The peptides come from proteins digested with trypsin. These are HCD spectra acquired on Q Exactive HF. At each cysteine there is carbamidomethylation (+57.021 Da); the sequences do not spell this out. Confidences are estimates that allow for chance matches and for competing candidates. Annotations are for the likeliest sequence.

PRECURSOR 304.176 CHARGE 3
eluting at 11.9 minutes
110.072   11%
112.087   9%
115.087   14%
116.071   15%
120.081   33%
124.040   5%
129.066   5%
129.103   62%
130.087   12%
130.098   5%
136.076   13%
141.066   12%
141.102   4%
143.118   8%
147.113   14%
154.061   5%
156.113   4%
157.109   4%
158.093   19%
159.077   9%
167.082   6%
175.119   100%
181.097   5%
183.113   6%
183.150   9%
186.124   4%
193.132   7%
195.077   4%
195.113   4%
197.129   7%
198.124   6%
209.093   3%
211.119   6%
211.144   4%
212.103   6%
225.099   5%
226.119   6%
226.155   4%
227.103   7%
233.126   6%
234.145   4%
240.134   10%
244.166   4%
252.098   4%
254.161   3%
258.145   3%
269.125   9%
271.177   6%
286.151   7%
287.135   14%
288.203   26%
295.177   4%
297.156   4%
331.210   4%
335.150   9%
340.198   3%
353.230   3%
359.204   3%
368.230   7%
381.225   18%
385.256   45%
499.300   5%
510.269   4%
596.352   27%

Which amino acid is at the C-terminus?
R = arginine.

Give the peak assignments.
| m/z | ion |
|---|---|
| 175.119 | y1 +R |
| 288.203 | y2 +L |
| 385.256 | y3 +P |
| 193.132 | y3 2+ |
| 499.300 | y4 +N |
| 596.352 | y5 +P |
| 157.109 | y1-H2O |
| 158.093 | y1-NH3 |
| 271.177 | y2-NH3 |
| 368.230 | y3-NH3 |
| 297.156 | b3-H2O |
| 159.077 | a2 |
| 340.198 | internal KPN |
| 112.087 | Imm-R-NH3 |

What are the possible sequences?
#1 GEKPNPLR	99%

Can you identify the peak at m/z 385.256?
m/z 385.256 = y3; the last 3 residues (PLR), charge 1+.

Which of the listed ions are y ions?
y1, y2, y3, y4 and y5.

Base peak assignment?
The peak at m/z 175.119 belongs to y1, i.e. the last residue (R), charge 1+.

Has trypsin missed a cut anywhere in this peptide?
None.